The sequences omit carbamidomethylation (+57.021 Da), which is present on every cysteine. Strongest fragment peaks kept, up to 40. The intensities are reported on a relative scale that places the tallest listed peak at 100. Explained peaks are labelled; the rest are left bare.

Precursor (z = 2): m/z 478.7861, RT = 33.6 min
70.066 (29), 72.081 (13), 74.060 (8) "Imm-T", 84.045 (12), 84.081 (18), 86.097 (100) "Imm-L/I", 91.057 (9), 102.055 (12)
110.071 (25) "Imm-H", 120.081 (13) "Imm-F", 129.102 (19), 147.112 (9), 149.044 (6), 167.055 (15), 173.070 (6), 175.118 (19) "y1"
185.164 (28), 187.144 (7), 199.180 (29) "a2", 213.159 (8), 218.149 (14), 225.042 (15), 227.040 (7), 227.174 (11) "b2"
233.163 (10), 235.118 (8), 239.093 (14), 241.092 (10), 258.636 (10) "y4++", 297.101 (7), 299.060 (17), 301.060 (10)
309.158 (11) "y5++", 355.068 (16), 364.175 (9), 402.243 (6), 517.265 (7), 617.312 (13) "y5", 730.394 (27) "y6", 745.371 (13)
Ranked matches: {"LILTHGFR": "very high"}
PTMs: none; Elemental formula: C45H73N13O10; Monoisotopic mass: 955.5603 Da; Error: -2.8 ppm; Protein: Toxin-antitoxin system, toxin component, RelE family (NITMOv2_1378, A0A0K2GA31); Residues: 97-104; Organism: Nitrospira moscoviensis; Order not shown by the fragments: H5-F7

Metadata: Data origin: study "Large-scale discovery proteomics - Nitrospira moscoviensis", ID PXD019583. Sample species: Nitrospira moscoviensis. Deep discovery proteomics of the nitrite-oxidizing bacterium Nitrospira moscoviensis grown on nitrite in a membrane bioreactor, to confirm expression of a genome-scale metabolic model. A soluble/whole-cell protein digest was split into 8 high pH reversed-phase fractions, and a membrane protein fraction was digested with five protease schemes; each was injected in duplicate. Sample details: run type: fraction series; strain: M-1; genome: NZ_CP011801.1; material: cells; medium: NOB mineral salts medium with nitrite; setting: membrane bioreactor, steady state; extract: soluble protein fraction, high pH reversed-phase fractionated; fraction: high pH fraction 8. Digestion: trypsin. Data were collected on Q Exactive.